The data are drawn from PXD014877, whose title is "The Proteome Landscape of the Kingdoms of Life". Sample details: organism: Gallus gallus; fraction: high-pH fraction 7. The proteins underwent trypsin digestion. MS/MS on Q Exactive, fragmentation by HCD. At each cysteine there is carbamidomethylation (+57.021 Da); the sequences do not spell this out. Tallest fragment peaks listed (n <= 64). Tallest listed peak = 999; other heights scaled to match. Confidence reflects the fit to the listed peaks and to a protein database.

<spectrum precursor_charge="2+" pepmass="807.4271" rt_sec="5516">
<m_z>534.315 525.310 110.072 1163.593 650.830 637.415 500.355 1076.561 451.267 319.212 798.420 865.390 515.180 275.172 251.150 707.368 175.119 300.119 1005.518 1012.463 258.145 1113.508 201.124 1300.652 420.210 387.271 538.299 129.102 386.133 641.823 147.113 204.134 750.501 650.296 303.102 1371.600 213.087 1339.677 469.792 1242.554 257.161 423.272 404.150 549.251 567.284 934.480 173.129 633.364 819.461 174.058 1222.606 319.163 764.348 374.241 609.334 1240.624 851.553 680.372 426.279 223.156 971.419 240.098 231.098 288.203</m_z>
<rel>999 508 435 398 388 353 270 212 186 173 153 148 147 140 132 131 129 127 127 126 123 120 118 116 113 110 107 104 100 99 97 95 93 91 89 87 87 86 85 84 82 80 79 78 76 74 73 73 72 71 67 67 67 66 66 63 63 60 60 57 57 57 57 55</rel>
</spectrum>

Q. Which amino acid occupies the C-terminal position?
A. Lysine (K)

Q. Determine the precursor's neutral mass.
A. A neutral mass of 1612.840 Da follows from (m/z − 1.00728) × 2.

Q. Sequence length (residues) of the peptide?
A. 16 amino acid residues.

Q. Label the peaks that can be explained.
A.
- H immonium, 110.072
- y12, 1163.593
- y13²⁺, 650.830
- y11, 1076.561
- b4, 451.267
- precursor-H2O²⁺, 798.420
- y2, 275.172
- y14²⁺, 707.368
- y10, 1005.518
- y2-NH3, 258.145
- b2, 201.124
- y13, 1300.652
- b5, 538.299
- y1-H2O, 129.102
- y13-H2O²⁺, 641.823
- y1, 147.113
- b14, 1339.677
- y2-H2O, 257.161
- a4, 423.272
- y9, 934.480
- a2, 173.129
- y6, 633.364
- y8, 819.461
- b13-H2O, 1222.606
- y3, 374.241
- b6, 609.334
- b13, 1240.624
- b7, 680.372

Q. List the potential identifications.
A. SILHSAADSVTSAVQK (0.99)

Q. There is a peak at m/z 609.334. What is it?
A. What appears at m/z 609.334 is b6, namely the first 6 residues (SILHSA), charge 1+.

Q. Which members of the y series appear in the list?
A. y1, y2, y3, y6, y8, y9, y10, y11, y12, y13 and y14.